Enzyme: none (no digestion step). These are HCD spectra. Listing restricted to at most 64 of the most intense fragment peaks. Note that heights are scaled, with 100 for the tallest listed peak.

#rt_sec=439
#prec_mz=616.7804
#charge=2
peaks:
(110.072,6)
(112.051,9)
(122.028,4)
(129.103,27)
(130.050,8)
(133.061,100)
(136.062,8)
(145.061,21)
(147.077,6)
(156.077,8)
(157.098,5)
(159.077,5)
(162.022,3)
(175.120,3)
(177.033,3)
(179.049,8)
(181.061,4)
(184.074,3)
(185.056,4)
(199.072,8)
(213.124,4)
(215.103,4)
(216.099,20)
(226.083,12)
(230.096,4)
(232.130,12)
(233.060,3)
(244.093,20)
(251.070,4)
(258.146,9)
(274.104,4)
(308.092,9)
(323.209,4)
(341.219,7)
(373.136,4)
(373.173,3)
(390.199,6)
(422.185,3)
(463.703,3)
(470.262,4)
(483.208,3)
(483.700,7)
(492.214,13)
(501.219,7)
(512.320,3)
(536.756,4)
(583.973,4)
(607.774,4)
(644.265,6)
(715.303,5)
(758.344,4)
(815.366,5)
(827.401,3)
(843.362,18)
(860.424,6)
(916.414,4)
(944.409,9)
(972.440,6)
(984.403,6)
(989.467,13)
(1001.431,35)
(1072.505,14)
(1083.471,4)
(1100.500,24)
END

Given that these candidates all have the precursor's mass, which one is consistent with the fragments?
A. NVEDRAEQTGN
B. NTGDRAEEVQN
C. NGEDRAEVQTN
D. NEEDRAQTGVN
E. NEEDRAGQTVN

Option D.

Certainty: almost certain
Interpreted peaks:
| m/z | ion |
|---|---|
| 129.103 | internal GV-CO |
| 133.061 | y1+ |
| 157.098 | internal GV |
| 159.077 | internal TG |
| 215.103 | y2-NH3+ |
| 216.099 | a2+ |
| 226.083 | b2-H2O+ |
| 232.130 | y2+ |
| 244.093 | b2+ |
| 258.146 | internal TGV |
| 373.136 | b3+ |
| 373.173 | y4-NH3+ |
| 390.199 | y4+ |
| 422.185 | b7++ |
| 463.703 | b8-H2O++ |
| 492.214 | b9-H2O++ |
| 501.219 | b9++ |
| 607.774 | parent-H2O++ |
| 644.265 | b5+ |
| 715.303 | b6+ |
| 815.366 | a7+ |
| 843.362 | b7+ |
| 860.424 | y8+ |
| 916.414 | a8+ |
| 944.409 | b8+ |
| 972.440 | y9-NH3+ |
| 984.403 | b9-NH3+ |
| 989.467 | y9+ |
| 1001.431 | b9+ |
| 1072.505 | a10+ |
| 1083.471 | b10-NH3+ |
| 1100.500 | b10+ |